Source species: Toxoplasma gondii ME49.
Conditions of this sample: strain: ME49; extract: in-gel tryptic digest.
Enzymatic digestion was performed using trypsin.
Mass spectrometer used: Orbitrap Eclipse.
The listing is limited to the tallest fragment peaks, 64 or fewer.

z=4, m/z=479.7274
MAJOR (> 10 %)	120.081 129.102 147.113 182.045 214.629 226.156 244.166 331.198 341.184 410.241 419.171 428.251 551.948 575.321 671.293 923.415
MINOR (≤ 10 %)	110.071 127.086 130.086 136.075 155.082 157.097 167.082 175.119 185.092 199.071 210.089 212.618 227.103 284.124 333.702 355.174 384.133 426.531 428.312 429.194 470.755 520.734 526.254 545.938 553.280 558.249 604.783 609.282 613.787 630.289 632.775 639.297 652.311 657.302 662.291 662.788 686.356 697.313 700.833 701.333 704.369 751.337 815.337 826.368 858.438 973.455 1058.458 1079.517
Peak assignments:
147.113: y1
244.166: y2
331.198: y3
428.251: y4
214.629: y4++
575.321: y5
704.369: y6
858.438: y8
973.455: y9
652.311: y12++
700.833: y13++
551.948: y15+++
419.171: b3
210.089: b3++
815.337: b7
1058.458: b9
558.249: b10++
671.293: b12++
129.102: y1-H2O
130.086: y1-NH3
226.156: y2-H2O
157.097: y3-H2O++
410.241: y4-H2O
686.356: y6-H2O
199.071: b2-CH4SO
355.174: b3-CH4SO
751.337: b7-CH4SO
520.734: b9-H2O++
662.291: b12-H2O++
639.297: parent+++
127.086: GP-CO internal
155.082: GP internal
167.082: PS-H2O internal
185.092: PS internal
227.103: PE internal
284.124: GPE internal
120.081: imm(F)
662.788: b12-H2O++ 13C
701.333: y13++ 13C
Interpretation: DM[Oxidation]RPPSDKDGPEFPSPK - confident, 99%
PTMs: oxidation on M2
Formula: C82H126N22O29S
Theoretical neutral mass: 1914.8782 Da
Precursor error: +1.2 ppm
Share of listed intensity explained: 79%
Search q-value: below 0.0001
Protein: Transcription factor E(Y)2 (TGME49_212860, S8GRG7)
Taxon: Toxoplasma gondii
Precursor neutral mass: 1914.880 Da
Residues the ladder does not order: D1-M2, S6-D7